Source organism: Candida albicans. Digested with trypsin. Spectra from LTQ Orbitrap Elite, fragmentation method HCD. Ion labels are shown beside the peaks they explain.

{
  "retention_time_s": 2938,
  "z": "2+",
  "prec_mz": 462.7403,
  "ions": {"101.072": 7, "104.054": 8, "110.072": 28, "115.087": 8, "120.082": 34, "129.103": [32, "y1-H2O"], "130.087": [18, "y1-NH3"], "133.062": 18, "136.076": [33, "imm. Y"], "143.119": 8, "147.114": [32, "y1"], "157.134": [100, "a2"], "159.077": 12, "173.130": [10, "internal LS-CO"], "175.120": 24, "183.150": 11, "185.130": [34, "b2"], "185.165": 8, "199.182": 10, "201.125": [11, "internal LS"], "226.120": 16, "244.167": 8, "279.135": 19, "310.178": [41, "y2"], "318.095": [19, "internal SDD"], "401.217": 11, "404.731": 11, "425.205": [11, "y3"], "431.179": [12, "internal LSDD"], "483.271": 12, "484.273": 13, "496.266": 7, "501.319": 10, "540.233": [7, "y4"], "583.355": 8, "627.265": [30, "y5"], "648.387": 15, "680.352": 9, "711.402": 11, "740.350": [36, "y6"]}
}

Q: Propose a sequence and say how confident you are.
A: ALLSDDYK
Certainty: confident, 99%

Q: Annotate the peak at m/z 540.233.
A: m/z 540.233, ion y4, the last 4 residues (DDYK), charge 1+.

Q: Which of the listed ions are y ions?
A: y1, y2, y3, y4, y5 and y6.

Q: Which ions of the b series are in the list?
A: b2.

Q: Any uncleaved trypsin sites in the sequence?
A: No missed sites.